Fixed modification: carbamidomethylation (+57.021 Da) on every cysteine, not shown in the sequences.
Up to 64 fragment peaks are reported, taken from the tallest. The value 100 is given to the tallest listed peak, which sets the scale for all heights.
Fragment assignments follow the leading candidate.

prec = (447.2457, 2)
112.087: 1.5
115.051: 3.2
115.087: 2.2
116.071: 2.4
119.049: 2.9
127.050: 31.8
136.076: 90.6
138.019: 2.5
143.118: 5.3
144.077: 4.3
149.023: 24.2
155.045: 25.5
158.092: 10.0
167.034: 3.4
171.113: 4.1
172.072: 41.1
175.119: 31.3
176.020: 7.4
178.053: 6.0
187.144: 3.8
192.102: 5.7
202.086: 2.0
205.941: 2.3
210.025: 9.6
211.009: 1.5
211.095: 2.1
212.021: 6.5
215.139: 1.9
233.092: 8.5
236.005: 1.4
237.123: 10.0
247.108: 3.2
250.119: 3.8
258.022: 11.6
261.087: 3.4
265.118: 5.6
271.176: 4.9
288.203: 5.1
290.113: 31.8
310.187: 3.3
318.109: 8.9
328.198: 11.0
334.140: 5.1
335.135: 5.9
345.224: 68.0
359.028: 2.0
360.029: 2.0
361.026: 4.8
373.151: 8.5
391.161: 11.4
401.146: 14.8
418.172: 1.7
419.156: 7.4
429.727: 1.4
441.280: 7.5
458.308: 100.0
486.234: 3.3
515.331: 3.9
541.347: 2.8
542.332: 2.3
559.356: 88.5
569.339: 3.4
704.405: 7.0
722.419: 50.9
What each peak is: 175.119 = y1 +R, 288.203 = y2 +L, 345.224 = y3 +G, 458.308 = y4 +L, 559.356 = y5 +T, 722.419 = y6 +Y, 172.072 = b2 +GN, 335.135 = b3 +Y, 158.092 = y1-17, 271.176 = y2-17, 328.198 = y3-17, 441.280 = y4-17, 541.347 = y5-18, 542.332 = y5-17, 704.405 = y6-18, 155.045 = b2-17, 318.109 = b3-17, 418.172 = b4-18, 419.156 = b4-17, 144.077 = a2, 143.118 = internal LG-28, 171.113 = internal LG, 187.144 = internal TL-28, 215.139 = internal TL, 237.123 = internal YT-28, 247.108 = internal YT-18, 265.118 = internal YT, 112.087 = imm R-17, 136.076 = imm Y
Best match: GNYTLGLR (confidence 99%)
Chemical formula: C39H64N12O12 | Mass error: +0.2 ppm | Explained intensity: 72% | Bond coverage: 6 of 7 | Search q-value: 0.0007 | Protein: Large ribosomal subunit protein uL5 (rplE, Q31L19) | Taxon: Synechococcus elongatus | Order not fixed by the main ion series: G1-N2

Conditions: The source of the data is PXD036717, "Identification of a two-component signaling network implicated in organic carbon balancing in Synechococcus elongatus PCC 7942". The sample under study is from Synechococcus elongatus PCC 7942 = FACHB-805. Protease used: trypsin. The mass spectrometer used for acquisition was Q Exactive. The peak lists were processed by MaxQuant, which moves fragments of known charge to their 1+ m/z.